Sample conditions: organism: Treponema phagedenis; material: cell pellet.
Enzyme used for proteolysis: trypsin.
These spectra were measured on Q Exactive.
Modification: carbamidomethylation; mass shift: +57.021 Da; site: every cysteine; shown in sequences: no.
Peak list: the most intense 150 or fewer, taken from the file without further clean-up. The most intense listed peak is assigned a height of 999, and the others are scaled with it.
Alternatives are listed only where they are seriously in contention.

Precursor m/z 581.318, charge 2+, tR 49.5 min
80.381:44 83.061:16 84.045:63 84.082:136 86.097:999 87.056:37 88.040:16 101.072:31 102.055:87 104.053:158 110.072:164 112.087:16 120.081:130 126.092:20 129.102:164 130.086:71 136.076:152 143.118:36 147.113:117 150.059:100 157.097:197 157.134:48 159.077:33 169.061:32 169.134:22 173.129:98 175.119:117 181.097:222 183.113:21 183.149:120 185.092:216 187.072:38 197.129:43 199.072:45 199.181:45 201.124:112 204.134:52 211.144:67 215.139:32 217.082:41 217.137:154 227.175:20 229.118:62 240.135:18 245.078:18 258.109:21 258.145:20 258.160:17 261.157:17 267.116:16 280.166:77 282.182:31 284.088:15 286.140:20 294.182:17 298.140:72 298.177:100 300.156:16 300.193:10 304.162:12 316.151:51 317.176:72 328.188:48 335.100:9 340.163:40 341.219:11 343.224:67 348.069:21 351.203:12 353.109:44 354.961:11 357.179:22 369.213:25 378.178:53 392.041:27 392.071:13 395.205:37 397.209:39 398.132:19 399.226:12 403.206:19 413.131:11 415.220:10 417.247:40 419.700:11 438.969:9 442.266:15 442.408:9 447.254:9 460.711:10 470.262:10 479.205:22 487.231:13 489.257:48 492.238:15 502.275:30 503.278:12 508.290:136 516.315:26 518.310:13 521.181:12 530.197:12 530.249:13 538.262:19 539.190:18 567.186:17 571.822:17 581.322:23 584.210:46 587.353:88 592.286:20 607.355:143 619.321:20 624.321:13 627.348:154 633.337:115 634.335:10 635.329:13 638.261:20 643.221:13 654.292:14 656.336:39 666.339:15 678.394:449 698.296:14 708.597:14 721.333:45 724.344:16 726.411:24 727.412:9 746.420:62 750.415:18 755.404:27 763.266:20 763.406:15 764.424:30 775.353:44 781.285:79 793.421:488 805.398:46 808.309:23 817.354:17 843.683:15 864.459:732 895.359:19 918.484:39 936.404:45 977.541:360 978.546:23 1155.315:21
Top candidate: SPLADAVIYGR, firm, 99%
Modified residues: none; Monoisotopic mass: 1160.6190 Da; Share of listed intensity explained: 50%; Neutral mass: 1160.621 Da
Fragment ions: 86.097 -> imm. L/I, 88.040 -> imm. D, 112.087 -> imm. R-NH3, 136.076 -> imm. Y, 157.097 -> a2, 159.077 -> internal AD-CO, 175.119 -> y1, 183.149 -> internal PL-CO, 185.092 -> b2, 187.072 -> internal AD, 211.144 -> internal PL, 258.109 -> internal ADA, 280.166 -> b3-H2O, 282.182 -> internal PLA, 286.140 -> internal DAV, 298.177 -> b3, 300.156 -> internal LAD, 341.219 -> a4, 351.203 -> b4-H2O, 357.179 -> internal ADAV, 369.213 -> b4, 378.178 -> y3-NH3, 395.205 -> y3, 397.209 -> internal PLAD, 399.226 -> internal DAVI, 508.290 -> y4, 607.355 -> y5, 678.394 -> y6, 793.421 -> y7, 864.459 -> y8, 977.541 -> y9, 978.546 -> y9 13C